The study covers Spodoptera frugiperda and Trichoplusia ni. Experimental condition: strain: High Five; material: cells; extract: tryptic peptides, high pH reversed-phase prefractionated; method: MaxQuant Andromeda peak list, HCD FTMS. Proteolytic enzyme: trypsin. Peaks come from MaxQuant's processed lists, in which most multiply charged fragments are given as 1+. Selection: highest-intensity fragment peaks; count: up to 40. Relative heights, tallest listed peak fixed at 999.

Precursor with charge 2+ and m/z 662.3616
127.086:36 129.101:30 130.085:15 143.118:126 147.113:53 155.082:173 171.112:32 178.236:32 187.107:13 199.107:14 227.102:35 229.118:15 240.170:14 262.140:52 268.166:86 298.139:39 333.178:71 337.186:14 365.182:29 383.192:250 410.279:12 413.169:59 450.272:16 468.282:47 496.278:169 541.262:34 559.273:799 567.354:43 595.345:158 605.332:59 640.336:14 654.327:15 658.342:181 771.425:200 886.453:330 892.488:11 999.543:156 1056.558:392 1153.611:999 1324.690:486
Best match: GIPGLDLVPEADK
Estimated confidence: confident
Chemical formula: C59H98N14O20
Monoisotopic mass: 1322.7082 Da
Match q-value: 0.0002
Protein: YLP motif-containing protein 1 (LOC113495584, A0A7E5VPE4)
Position in protein: 357-369
Taxon: Trichoplusia ni
Neutral mass: 1322.709 Da
Order not fixed by the main ion series: G1-I2, P9-E10
Peak assignments: 127.086 PG-CO internal, 129.101 y1-H2O, 130.085 y1-NH3, 143.118 a2, 147.113 y1, 155.082 PG internal, 171.112 b2, 199.107 PE-CO internal, 227.102 PE internal, 229.118 LD internal, 240.170 a3, 262.140 y2, 268.166 b3, 298.139 PEA internal, 333.178 y3, 383.192 PGLD internal, 413.169 PEAD internal, 496.278 PGLDL internal, 541.262 y5-H2O, 559.273 y5, 595.345 PGLDLV internal, 640.336 y6-H2O, 658.342 y6, 771.425 y7, 886.453 y8, 999.543 y9, 1056.558 y10, 1153.611 y11